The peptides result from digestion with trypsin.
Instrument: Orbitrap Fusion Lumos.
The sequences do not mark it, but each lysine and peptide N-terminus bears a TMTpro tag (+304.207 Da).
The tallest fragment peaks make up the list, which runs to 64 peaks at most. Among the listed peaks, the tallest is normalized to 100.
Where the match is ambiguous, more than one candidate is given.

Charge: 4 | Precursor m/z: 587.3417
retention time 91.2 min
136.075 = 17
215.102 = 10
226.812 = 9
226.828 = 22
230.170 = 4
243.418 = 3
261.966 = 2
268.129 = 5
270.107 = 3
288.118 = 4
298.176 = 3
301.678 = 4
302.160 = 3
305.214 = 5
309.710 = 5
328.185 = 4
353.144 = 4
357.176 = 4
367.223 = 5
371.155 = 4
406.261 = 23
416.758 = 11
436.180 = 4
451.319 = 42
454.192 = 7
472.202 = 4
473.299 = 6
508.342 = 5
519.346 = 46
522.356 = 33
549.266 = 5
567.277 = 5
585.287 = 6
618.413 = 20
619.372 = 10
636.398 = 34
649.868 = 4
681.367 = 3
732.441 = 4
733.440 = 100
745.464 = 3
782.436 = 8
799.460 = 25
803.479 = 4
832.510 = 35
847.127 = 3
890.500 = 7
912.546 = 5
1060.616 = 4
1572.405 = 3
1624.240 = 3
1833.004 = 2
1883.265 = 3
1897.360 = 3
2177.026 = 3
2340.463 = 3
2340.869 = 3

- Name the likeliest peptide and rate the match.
  TIVDVLDATTTLYNAK, 99%

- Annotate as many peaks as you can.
  136.075 imm(Y)
215.102 internal VD
270.107 internal DAT-H2O
288.118 internal DAT
305.214 cleaved tag
328.185 internal IVD
406.261 b1
451.319 y1
519.346 b2
522.356 y2
618.413 b3
619.372 y3-NH3
636.398 y3
733.440 b4
782.436 y4-NH3
799.460 y4
832.510 b5
912.546 y5
1060.616 b7

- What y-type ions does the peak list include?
  y1, y2, y3, y4 and y5.